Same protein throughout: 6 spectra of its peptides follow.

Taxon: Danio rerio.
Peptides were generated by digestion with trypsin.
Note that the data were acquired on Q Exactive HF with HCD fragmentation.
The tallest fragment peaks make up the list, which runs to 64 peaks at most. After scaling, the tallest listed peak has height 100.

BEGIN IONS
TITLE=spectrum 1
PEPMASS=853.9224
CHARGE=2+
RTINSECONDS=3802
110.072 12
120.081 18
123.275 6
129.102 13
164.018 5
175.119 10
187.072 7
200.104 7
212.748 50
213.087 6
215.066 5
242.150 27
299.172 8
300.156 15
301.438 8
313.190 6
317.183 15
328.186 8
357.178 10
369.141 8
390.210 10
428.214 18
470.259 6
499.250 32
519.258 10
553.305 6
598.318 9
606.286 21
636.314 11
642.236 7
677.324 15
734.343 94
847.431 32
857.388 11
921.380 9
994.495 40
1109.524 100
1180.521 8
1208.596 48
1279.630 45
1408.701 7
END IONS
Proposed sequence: ADLQAVDFIGASEQSR
Reliability: almost certain
Peak labels: 120.081 (F immonium) | 175.119 (y1+) | 187.072 (b2+) | 200.104 (internal-QA) | 242.150 (internal-LQ) | 299.172 (internal-QAV) | 300.156 (b3+) | 313.190 (internal-LQA) | 357.178 (internal-DLQ) | 390.210 (y3+) | 428.214 (b4+) | 499.250 (b5+) | 519.258 (y4+) | 598.318 (b6+) | 606.286 (y5+) | 677.324 (y6+) | 734.343 (y7+) | 847.431 (y8+) | 994.495 (y9+) | 1109.524 (y10+) | 1208.596 (y11+) | 1279.630 (y12+)

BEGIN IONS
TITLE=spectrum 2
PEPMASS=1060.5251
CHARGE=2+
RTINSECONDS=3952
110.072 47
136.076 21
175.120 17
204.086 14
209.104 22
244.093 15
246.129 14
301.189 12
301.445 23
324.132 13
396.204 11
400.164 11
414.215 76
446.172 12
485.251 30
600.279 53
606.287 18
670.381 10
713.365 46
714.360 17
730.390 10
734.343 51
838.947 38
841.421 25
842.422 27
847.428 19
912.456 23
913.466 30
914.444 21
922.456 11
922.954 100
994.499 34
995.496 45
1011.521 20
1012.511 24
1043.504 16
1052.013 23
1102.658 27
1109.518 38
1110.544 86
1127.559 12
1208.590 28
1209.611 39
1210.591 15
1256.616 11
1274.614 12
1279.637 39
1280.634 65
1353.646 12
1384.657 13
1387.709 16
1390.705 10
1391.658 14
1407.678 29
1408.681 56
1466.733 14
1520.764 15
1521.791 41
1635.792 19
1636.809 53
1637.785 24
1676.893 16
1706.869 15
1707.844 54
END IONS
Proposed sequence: LYHADLQAVDFIGASEQSR
Reliability: almost certain
Peak labels: 110.072 (H immonium) | 136.076 (Y immonium) | 175.120 (y1+) | 324.132 (internal-HAD) | 396.204 (b3-H2O+) | 414.215 (b3+) | 485.251 (b4+) | 600.279 (b5+) | 606.287 (y5+) | 713.365 (b6+) | 734.343 (y7+) | 841.421 (b7+) | 847.428 (y8+) | 912.456 (b8+) | 922.456 (y17++) | 994.499 (y9+) | 1011.521 (b9+) | 1052.013 (prec-NH3++) | 1109.518 (y10+) | 1208.590 (y11+) | 1256.616 (b11-NH3+) | 1279.637 (y12+) | 1407.678 (y13+) | 1520.764 (y14+) | 1635.792 (y15+)

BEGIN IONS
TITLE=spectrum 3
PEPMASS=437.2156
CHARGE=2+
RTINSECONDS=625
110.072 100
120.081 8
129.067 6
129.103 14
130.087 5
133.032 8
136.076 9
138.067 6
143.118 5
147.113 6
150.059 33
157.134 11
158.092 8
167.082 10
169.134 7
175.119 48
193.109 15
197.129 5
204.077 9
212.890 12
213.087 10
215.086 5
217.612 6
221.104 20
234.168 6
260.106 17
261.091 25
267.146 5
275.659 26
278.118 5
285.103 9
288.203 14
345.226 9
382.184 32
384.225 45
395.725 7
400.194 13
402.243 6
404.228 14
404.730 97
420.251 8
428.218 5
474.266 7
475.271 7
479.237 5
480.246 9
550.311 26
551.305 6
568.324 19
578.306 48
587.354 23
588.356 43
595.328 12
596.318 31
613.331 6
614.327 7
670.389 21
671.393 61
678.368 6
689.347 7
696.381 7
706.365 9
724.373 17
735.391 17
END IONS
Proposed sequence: ENRPVQM
Reliability: highly likely
Peak labels: 150.059 (y1+) | 260.106 (y2-H2O+) | 261.091 (y2-NH3+) | 278.118 (y2+) | 382.184 (b3-H2O+) | 400.194 (b3+) | 428.218 (prec-H2O++) | 479.237 (b4-H2O+) | 568.324 (a5+) | 578.306 (b5-H2O+) | 596.318 (b5+) | 696.381 (a6+) | 706.365 (b6-H2O+) | 724.373 (b6+)

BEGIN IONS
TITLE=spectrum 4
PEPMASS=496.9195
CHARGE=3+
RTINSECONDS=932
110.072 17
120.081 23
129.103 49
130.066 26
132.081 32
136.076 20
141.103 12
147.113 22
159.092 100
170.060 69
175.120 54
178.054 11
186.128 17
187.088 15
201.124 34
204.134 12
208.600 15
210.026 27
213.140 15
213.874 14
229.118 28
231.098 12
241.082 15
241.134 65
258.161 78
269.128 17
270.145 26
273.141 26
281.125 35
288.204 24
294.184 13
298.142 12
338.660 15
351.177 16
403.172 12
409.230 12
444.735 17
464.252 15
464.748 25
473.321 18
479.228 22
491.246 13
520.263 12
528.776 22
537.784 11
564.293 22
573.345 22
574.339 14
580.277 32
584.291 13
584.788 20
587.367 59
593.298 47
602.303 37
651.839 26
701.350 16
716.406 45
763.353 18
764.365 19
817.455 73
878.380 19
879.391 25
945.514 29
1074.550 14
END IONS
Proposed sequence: WVEEQTENK[Carbamidomethyl]IR
Reliability: highly likely
Peak labels: 159.092 (W immonium) | 175.120 (y1+) | 201.124 (internal-VE-CO) | 229.118 (internal-VE) | 231.098 (internal-TE) | 258.161 (a2+) | 288.204 (y2+) | 294.184 (y4++) | 409.230 (y6++) | 464.252 (y7-H2O++) | 464.748 (y7-NH3++) | 473.321 (y3+) | 491.246 (prec-NH3+++) | 528.776 (y8-H2O++) | 537.784 (y8++) | 587.367 (y4+) | 593.298 (y9-H2O++) | 602.303 (y9++) | 651.839 (y10++) | 716.406 (y5+) | 817.455 (y6+) | 945.514 (y7+) | 1074.550 (y8+)

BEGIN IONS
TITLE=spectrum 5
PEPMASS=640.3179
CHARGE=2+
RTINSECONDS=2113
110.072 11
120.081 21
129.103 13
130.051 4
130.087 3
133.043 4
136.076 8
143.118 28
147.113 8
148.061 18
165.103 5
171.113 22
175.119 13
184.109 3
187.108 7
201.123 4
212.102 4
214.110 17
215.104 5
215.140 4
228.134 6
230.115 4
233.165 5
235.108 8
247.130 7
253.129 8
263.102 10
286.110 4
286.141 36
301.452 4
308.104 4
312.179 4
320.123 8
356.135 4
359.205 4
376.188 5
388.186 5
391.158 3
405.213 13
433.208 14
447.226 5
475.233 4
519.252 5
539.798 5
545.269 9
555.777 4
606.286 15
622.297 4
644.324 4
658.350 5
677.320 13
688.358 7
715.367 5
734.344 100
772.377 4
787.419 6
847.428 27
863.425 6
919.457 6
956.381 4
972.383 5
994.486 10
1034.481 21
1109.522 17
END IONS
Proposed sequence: AVDFIGASEQSR
Reliability: almost certain
Peak labels: 120.081 (F immonium) | 143.118 (a2+) | 171.113 (b2+) | 175.119 (y1+) | 187.108 (internal-VD-CO) | 215.104 (internal-VD) | 235.108 (internal-DF-CO) | 263.102 (internal-DF) | 286.141 (b3+) | 376.188 (internal-DFI) | 405.213 (a4+) | 433.208 (b4+) | 519.252 (y4+) | 606.286 (y5+) | 677.320 (y6+) | 734.344 (y7+) | 847.428 (y8+) | 1109.522 (y10+)

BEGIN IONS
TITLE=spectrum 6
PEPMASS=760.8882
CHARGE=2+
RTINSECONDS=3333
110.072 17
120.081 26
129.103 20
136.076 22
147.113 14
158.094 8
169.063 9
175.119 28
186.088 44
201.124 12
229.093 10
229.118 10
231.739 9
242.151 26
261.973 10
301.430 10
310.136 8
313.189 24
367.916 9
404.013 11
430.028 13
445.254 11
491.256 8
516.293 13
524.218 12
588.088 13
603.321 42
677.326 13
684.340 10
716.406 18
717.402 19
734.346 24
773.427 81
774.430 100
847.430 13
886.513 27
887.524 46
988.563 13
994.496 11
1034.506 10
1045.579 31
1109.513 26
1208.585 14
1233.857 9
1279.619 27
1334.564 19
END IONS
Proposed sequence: LQAVDFIGASEQSR
Reliability: almost certain
Peak labels: 120.081 (F immonium) | 158.094 (y1-NH3+) | 175.119 (y1+) | 242.151 (b2+) | 313.189 (b3+) | 677.326 (y6+) | 734.346 (y7+) | 847.430 (y8+) | 994.496 (y9+) | 1109.513 (y10+) | 1208.585 (y11+) | 1279.619 (y12+)

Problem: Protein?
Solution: Leukocyte elastase inhibitor isoform X1 (serpinb1, A0AC58I2K6).

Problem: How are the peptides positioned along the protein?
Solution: LYHADLQAVDFIGASEQSR (111-129), ADLQAVDFIGASEQSR (114-129), LQAVDFIGASEQSR (116-129), AVDFIGASEQSR (118-129), WVEEQTENKIR (135-145), ENRPVQM (191-197).

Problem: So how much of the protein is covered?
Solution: Together they cover 37 out of 380 residues (10%).